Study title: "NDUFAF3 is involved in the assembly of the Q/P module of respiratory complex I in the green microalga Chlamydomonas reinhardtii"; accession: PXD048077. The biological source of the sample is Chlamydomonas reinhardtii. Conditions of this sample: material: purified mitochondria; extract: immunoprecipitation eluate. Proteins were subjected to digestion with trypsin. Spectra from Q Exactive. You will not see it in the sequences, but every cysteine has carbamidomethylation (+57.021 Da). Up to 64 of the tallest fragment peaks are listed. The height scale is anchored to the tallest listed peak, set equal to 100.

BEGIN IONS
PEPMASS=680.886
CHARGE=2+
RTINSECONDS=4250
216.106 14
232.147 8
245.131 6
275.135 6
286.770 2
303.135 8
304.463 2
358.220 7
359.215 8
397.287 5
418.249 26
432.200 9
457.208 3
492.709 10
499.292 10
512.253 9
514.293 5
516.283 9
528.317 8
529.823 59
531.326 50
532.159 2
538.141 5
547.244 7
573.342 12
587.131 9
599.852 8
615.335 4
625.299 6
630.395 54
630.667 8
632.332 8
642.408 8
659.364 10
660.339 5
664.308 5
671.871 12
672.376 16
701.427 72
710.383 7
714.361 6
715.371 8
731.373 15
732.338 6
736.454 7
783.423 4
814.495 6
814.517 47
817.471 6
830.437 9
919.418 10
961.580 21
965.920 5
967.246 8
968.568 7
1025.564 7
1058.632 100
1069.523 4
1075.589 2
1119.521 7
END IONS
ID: SGASPFLAVLVSGR
Chance of being right: 99%
Other candidates: none
PTMs: none
Explained intensity: 68%
Bond coverage: 8 of 13
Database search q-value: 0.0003
Taxon: Chlamydomonas reinhardtii
Observed mass: 1359.757 Da
Order not shown by the fragments: S1-A3, V11-R14
Matched peaks:
y4	418.25
y5	531.33
y6	630.40
y7	701.43
y8	814.52
y9	961.58
y10	1058.63
y10(2+)	529.82
y11(2+)	573.34
b4	303.14
b6	547.24
b7	660.34
b8	731.37
b9	830.44
y5-NH3	514.29
y12-H2O(2+)	599.85
a4	275.14
prec-H2O(2+)	671.87
prec-NH3(2+)	672.38
int. PF	245.13
int. PFLAV	528.32